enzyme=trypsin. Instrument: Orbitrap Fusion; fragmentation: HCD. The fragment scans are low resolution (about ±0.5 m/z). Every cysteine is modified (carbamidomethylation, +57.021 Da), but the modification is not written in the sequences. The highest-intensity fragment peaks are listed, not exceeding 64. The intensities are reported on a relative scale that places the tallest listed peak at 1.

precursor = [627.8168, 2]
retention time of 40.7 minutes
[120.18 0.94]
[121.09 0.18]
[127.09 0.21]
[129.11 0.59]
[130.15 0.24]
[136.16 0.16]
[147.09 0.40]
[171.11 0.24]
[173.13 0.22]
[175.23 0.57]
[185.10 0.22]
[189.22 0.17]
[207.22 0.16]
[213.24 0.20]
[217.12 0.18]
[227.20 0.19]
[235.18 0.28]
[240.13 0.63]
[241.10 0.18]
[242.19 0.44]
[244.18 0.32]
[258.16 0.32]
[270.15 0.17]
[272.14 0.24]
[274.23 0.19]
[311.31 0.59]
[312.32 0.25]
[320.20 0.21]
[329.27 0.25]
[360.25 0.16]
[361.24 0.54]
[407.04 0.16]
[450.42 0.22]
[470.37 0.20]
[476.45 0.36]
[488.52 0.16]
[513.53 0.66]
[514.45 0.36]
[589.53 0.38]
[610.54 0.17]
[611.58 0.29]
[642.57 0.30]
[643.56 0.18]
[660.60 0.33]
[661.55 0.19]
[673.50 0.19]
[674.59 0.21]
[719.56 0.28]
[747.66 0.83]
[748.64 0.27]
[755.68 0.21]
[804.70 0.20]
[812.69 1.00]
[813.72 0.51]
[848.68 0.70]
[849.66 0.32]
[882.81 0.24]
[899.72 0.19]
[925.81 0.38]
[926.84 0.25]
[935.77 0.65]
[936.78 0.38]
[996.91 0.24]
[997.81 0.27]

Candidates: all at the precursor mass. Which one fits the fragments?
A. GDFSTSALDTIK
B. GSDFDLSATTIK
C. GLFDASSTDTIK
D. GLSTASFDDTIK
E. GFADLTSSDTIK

GDFSTSALDTIK, choice A. Ion matches (b and y): 11 for A, 4 for B, 4 for C, 6 for D and 3 for E.

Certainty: almost certain
Marked peaks:
- 120.18: imm(F)
- 147.09: y1
- 173.13: b2
- 320.20: b3
- 361.24: y3
- 476.45: y4
- 589.53: y5
- 660.60: y6
- 661.55: y6 iso1
- 747.66: y7
- 748.64: y7 iso1
- 848.68: y8
- 849.66: y8 iso1
- 935.77: y9
- 936.78: y9 iso1